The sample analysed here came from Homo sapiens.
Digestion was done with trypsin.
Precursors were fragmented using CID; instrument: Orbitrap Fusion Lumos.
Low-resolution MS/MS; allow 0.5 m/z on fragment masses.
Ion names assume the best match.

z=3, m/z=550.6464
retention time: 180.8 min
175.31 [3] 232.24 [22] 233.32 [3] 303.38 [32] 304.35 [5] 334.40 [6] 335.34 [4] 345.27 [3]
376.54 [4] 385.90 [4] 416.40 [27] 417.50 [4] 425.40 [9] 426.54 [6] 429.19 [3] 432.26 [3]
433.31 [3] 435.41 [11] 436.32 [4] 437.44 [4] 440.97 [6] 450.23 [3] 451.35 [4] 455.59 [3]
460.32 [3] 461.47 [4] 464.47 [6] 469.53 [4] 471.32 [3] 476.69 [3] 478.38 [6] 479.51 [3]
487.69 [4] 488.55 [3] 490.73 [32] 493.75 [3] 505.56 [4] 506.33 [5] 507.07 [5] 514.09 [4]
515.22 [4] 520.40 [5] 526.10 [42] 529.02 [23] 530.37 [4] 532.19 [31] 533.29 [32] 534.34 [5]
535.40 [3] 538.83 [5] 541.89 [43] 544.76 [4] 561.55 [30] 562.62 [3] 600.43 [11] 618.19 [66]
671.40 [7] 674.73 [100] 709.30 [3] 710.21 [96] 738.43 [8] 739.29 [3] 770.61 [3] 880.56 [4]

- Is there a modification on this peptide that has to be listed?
  Reportable modification: yes; a TMT 6/10/11-plex tag on the N-terminus.

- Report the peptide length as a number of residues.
  It has 14 residues.

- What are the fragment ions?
  175.31 = y1, 232.24 = y2, 303.38 = y3, 416.40 = y4, 600.43 = y6, 671.40 = y7, 770.61 = y8, 385.90 = y8(2+), 435.41 = y9(2+), 464.47 = b2, 880.56 = b6, 490.73 = b7(2+), 526.10 = b8(2+), 561.55 = b9(2+), 618.19 = b10(2+), 674.73 = b11(2+), 710.21 = b12(2+), 417.50 = y4 13C

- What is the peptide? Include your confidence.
  [TMT6plex]-SFEGMVVAALLAGR - 99%

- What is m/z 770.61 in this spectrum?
  m/z: 770.61 | Ion: y8 | Description: the last 8 residues (VAALLAGR), charge 1+

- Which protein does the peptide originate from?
  Trophoblast glycoprotein (TPBG, Q13641), residues 194 to 207.

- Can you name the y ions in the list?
  y1, y2, y3, y4, y6, y7, y8 and y9.